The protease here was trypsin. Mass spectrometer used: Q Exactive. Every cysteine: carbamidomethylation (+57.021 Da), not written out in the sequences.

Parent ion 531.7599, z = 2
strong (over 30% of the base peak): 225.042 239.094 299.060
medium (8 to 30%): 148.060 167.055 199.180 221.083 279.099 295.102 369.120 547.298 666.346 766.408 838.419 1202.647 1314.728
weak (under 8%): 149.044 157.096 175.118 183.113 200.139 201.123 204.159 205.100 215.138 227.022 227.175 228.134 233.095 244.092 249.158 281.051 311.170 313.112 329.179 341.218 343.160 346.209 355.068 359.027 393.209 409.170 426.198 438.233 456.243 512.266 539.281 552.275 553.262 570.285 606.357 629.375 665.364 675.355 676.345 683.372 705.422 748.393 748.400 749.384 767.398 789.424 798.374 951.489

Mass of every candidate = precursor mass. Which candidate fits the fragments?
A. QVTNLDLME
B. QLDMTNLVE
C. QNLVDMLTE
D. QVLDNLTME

D
b and y ions that find a matching peak: 4 for A, 1 for B, 2 for C and 7 for D.

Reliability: almost certain, 99%
Fragment matches:
y1	148.060
a2	200.139
b2	228.134
y2	279.099
b3	341.218
b4-H2O	438.233
b4	456.243
b5-H2O	552.275
b5-NH3	553.262
b5	570.285
b6-H2O	665.364
b6-NH3	666.346
b6	683.372
b7-H2O	766.408
b7-NH3	767.398